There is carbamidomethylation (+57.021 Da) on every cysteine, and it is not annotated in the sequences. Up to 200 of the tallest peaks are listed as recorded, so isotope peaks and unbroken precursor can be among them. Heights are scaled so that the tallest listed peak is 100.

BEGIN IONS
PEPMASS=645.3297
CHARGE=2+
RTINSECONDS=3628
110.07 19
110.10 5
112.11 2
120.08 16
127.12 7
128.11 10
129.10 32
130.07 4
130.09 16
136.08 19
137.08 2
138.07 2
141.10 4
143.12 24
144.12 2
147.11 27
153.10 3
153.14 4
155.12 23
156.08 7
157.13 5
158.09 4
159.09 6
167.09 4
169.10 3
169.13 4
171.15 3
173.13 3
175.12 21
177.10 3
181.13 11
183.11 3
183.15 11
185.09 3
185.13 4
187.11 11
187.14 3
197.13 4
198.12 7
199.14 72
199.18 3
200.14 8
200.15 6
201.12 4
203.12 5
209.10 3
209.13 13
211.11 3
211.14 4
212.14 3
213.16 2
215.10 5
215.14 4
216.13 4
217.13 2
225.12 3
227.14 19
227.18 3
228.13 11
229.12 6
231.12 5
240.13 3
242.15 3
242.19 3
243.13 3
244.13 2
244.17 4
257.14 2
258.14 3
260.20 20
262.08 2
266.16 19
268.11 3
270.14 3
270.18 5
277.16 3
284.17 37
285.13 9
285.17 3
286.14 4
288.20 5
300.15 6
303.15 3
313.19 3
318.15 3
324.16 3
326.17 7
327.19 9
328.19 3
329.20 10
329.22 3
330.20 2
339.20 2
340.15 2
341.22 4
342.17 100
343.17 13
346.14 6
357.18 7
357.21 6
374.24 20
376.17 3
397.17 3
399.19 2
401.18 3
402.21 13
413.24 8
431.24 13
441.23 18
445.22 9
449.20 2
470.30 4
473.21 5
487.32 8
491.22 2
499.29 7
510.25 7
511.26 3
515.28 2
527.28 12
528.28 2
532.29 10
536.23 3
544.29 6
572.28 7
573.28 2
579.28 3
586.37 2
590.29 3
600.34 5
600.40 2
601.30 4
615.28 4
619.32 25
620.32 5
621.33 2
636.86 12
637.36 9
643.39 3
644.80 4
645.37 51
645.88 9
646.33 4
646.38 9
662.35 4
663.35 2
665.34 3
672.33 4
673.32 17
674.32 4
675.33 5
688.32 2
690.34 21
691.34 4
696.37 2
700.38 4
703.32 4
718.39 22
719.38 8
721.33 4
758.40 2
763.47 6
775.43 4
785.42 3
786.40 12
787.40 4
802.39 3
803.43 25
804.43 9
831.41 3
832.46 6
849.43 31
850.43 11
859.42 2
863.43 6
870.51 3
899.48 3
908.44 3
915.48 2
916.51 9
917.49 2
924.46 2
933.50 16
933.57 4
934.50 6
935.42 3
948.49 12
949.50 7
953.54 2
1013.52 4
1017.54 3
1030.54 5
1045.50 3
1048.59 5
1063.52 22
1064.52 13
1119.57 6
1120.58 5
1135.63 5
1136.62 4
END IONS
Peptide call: (ac)-ALDVMVSTFHK (confidence 99%)
PTMs: acetylation on the N-terminus; Calculated monoisotopic mass: 1288.6486 Da; Precursor error: -2.9 ppm; Cleavages seen: 9 of 10; Source protein: Protein S100-A4 (S100A4, P26447); Protein positions: 8-18; Species: Homo sapiens
Fragment annotation: 342.17 = b3; 199.14 = a2; 284.17 = y2; 129.10 = y1-H2O; 849.43 = y7; 147.11 = y1; 619.32 = y5; 1063.52 = y9; 718.39 = y6; 110.07 = immonium H; 227.14 = b2; 266.16 = y2-H2O; 441.23 = b4; 130.09 = y1-NH3; 120.08 = immonium F; 431.24 = y3; 209.13 = b2-H2O; 1064.52 = y9 M+1; 343.17 = b3 M+1; 948.49 = y8; 187.11 = internal-VS; 850.43 = y7 M+1; 532.29 = y4; 285.13 = internal-FH; 413.24 = a4; 572.28 = b5; 949.50 = y8 M+1; 229.12 = internal-LD; 346.14 = internal-DVM; 200.15 = a2 M+1; 473.21 = internal-STFH; 231.12 = internal-VM; 215.10 = internal-DV; 620.32 = y5 M+1; 203.12 = internal-VM-CO; 201.12 = internal-LD-CO; 286.14 = internal-FH M+1; 700.38 = y6-H2O; 601.30 = y5-H2O; 285.17 = y2 M+1; 169.10 = internal-VS-H2O; 324.16 = b3-H2O; 831.41 = y7-H2O; 318.15 = internal-MVS; 328.19 = internal-LDV; 621.33 = y5 M+2; 257.14 = internal-FH-CO; 859.42 = b8

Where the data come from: The sample under study is from Homo sapiens. Recorded for this sample: clinical group: histologically normal; time: adult; material: B cells; extract: SDS-PAGE gel protein fractionation; method: gel fractionation, LTQ Orbitrap Elite; fraction: 24. The protein sample was treated with trypsin for digestion. Fragment ions were generated by HCD.